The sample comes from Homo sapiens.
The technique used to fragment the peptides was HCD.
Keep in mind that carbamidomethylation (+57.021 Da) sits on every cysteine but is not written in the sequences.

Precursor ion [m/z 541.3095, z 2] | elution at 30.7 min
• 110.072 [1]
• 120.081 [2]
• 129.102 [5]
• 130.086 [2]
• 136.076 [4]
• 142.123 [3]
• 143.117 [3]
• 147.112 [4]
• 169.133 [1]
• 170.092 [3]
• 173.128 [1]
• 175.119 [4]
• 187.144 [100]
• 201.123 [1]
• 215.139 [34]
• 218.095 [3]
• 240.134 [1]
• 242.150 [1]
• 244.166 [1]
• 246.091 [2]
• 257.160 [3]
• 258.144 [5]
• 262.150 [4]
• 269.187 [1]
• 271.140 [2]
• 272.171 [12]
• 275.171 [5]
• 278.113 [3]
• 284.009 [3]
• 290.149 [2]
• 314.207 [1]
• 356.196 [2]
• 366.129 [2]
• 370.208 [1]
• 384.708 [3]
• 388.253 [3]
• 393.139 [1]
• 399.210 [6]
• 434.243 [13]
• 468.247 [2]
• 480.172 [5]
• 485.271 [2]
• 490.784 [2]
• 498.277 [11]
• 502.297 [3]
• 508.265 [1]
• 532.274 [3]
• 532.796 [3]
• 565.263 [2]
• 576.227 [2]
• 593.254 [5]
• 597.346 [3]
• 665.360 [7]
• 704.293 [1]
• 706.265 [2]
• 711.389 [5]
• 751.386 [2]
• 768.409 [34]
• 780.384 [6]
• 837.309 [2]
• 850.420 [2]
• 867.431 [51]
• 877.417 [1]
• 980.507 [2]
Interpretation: TLVGNVVHSR (very strong)
Modified residues: none; Molecular formula: C46H80N16O14; Monoisotopic mass: 1080.6040 Da; Intensity explained: 58%; Bond coverage: 9 of 9; Source protein: Neurexophilin-2 (NXPH2, O95156); Position in protein: 42-51
Fragment assignments:
mz,ion
187.144,a2
768.409,y7
215.139,b2
434.243,y8^2
498.277,y4
399.210,y3
711.389,y6
175.119,y1
262.150,y2
597.346,y5
384.708,y7^2
532.796,prec-NH3^2
751.386,y7-NH3
271.140,internal VGN
468.247,b5-NH3
485.271,b5
356.196,y6^2
490.784,y9^2
110.072,H immonium
314.207,b3
370.208,internal VGNV